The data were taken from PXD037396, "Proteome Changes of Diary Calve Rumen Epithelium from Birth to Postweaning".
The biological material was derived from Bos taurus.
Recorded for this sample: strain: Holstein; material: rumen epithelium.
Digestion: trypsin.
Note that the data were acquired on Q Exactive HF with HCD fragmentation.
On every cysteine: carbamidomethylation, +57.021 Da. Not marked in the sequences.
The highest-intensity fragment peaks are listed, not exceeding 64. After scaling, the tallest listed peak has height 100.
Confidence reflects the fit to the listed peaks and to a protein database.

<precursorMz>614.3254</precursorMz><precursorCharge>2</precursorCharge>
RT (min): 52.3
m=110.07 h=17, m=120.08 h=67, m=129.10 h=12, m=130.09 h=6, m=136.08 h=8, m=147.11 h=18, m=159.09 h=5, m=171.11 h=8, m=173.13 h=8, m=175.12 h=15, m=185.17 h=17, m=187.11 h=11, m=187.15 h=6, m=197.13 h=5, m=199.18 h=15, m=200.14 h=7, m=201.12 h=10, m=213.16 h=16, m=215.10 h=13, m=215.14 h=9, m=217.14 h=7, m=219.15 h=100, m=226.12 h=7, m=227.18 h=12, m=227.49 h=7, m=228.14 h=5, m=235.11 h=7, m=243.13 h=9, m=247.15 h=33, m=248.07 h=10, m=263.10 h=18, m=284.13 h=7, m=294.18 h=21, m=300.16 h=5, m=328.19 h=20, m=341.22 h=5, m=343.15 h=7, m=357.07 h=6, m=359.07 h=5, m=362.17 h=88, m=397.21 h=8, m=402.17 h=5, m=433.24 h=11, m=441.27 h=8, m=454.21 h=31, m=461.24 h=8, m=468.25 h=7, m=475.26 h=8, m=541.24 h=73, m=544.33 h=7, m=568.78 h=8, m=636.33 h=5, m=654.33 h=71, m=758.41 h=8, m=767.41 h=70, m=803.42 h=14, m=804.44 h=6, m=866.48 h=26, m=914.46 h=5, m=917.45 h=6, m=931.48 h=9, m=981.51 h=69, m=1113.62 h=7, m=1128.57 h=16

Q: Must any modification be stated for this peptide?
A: None.

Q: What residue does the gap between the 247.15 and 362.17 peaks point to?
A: The gap amounts to 115.02; the matching residue is aspartate (D) at residue mass 115.03.

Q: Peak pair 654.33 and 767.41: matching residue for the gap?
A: The gap equals 113.08 and corresponds to leucine or isoleucine (L/I), which has a residue mass of 113.08.

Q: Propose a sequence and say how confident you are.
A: VFDVIISCFK
Est. probability: 99%
Runners-up: nothing close

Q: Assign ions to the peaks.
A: {"a2+": 219.15, "b3+": 362.17, "y4+": 541.24, "y5+": 654.33, "y6+": 767.41, "y8+": 981.51, "F immonium": 120.08, "b2+": 247.15, "y3+": 454.21, "y7+": 866.48, "y2+": 294.18, "DVI internal": 328.19, "FD internal": 263.10, "y1+": 147.11, "VI-CO internal": 185.17, "VI internal": 213.16, "y9+": 1128.57, "II-CO internal": 199.18, "DV internal": 215.10, "y1-H2O+": 129.10, "II internal": 227.18, "a4+": 433.24, "DV-CO internal": 187.11, "IS internal": 201.12, "SC internal": 248.07, "DVII internal": 441.27, "b4+": 461.24, "FDVI internal": 475.26, "IS-CO internal": 173.13, "y1-NH3+": 130.09}

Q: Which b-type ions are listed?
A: b2, b3 and b4.

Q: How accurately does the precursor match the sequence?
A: The error is -0.6 ppm relative to the theoretical m/z of 614.3257.

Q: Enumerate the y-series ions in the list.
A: y1, y2, y3, y4, y5, y6, y7, y8 and y9.